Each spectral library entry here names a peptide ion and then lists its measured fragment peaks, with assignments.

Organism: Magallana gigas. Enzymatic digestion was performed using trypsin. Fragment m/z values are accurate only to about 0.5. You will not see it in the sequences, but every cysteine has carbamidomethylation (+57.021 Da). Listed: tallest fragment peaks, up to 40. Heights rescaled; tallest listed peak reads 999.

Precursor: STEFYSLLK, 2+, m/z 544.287
171.1	18	b2-18
189.1	40	b2
260.3	20	y2
300.2	53	b3-18
318.3	27	b3
373.4	18	?
397.4	12	?
398.5	41	?
415.0	23	?
441.4	35	?
447.3	14	?
450.4	30	y7^2
460.4	62	y4
465.2	42	b4
495.6	14	?
500.7	20	?
513.4	18	?
525.4	20	?
526.4	79	?
527.3	15	?
532.0	35	?
532.8	27	?
535.3	999	precursor-18^2
536.3	19	?
537.3	20	?
623.4	127	y5
624.4	20	y5 isotope
628.3	26	b5
643.7	17	?
701.1	34	?
702.1	30	?
770.5	233	y6
771.5	34	y6 isotope
795.6	14	?
828.5	25	b7
829.6	13	b7 isotope
899.5	350	y7
900.5	54	y7 isotope
923.5	16	b8-18
941.5	30	b8
Confidence in the match: 99%

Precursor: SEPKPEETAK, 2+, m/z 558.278
189.1	18	a2
217.1	30	b2
226.1	144	?
227.1	21	?
319.3	22	y3
441.3	26	?
448.3	14	?
449.6	31	?
450.4	999	y8^2
451.3	62	?
505.8	21	y9-18^2
522.7	26	?
525.1	26	?
526.0	15	?
531.4	72	?
532.4	15	?
536.1	21	?
536.8	13	?
540.4	43	?
541.2	19	?
543.1	21	?
548.6	41	?
549.5	111	precursor-18^2
550.3	21	?
550.9	13	?
581.1	24	?
656.3	16	?
668.3	14	b6
674.4	458	y6
675.3	158	y6 isotope
676.4	20	?
682.5	19	?
714.9	36	?
739.2	15	?
797.5	21	b7
802.5	14	?
899.5	126	y8
900.5	58	y8 isotope
901.4	15	?
969.5	18	?
Confidence in the match: 90%

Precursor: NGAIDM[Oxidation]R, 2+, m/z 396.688
172.1	101	b2
215.2	54	a3
226.1	35	b3-17
243.2	381	b3
275.8	54	y4^2
311.2	68	y5^2
322.3	118	y2
323.4	31	?
339.5	91	y6^2
350.5	40	?
351.3	33	?
352.4	39	?
356.3	226	b4
360.3	32	?
364.8	98	?
369.5	41	?
370.7	33	?
373.6	48	?
374.3	40	?
374.9	63	?
375.8	32	?
378.4	223	?
379.4	371	?
380.4	45	?
381.4	57	?
384.3	53	?
385.1	54	?
387.1	301	?
388.0	999	precursor-18^2
388.8	53	?
389.8	60	?
390.6	59	?
437.2	500	y3
457.6	44	?
471.3	85	b5
486.4	36	?
550.3	743	y4
551.3	49	y4 isotope
621.4	124	y5
688.4	47	?
Confidence in the match: 99%

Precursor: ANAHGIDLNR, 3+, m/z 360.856
186.1	94	b2
201.4	103	?
259.3	146	?
260.2	288	?
264.4	62	?
268.8	226	?
274.3	125	?
277.2	121	?
278.3	57	?
289.2	231	y2
317.5	65	?
331.8	193	?
335.7	69	?
340.4	202	b7^2
343.3	75	?
346.0	89	?
348.5	124	?
349.4	347	?
351.5	144	?
352.4	60	?
354.5	510	?
355.4	124	?
374.1	64	?
388.4	68	?
402.3	210	y3
425.4	73	?
430.9	57	?
439.5	91	?
444.3	152	?
448.4	999	y8^2
449.4	68	?
484.4	158	?
488.0	71	?
496.8	167	?
505.4	699	y9^2
510.9	286	?
517.3	253	y4
518.3	70	y4 isotope
519.3	84	?
524.3	93	?
Confidence in the match: 99%

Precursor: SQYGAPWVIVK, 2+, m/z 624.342
216.2	227	b2
246.2	49	y2
359.5	71	y3
379.3	138	b3
472.3	55	?
488.3	47	?
489.3	91	b5-18
490.2	91	?
507.3	261	b5
508.3	91	b5 isotope
516.6	42	?
521.0	42	?
530.0	150	?
540.4	41	?
583.1	116	?
589.1	387	?
597.7	73	?
598.4	53	?
605.2	98	?
606.5	265	?
607.4	88	?
608.7	46	?
612.5	44	?
615.1	444	precursor-18^2
616.0	396	?
640.7	141	?
641.5	46	?
741.5	628	y6
742.5	217	y6 isotope
812.6	104	y7
813.6	40	y7 isotope
815.6	73	?
869.6	536	y8
870.6	208	y8 isotope
889.5	58	b8
970.5	53	?
1002.5	95	b9
1032.6	999	y9
1033.6	454	y9 isotope
1101.6	76	b10
Confidence in the match: 99%